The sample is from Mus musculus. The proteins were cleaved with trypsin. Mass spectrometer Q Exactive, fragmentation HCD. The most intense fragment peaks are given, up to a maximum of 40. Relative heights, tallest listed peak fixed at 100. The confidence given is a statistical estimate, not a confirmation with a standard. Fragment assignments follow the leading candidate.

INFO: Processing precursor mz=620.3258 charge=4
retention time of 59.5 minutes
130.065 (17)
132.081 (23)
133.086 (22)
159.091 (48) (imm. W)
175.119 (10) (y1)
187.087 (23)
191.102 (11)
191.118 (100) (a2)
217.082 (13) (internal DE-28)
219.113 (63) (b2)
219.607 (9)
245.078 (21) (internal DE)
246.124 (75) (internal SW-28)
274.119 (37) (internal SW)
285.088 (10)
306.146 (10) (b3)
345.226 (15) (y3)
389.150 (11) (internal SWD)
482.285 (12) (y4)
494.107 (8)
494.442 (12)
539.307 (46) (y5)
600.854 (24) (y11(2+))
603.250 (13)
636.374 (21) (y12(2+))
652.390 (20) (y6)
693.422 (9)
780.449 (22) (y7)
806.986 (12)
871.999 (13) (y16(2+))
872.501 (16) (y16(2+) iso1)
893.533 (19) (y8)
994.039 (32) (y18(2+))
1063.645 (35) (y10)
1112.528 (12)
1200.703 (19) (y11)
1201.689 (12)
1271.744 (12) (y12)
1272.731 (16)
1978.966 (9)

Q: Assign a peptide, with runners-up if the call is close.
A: FASWDEMNLLAHGLLQLGHGLR
Reliability: 99%

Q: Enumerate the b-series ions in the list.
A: b2 and b3.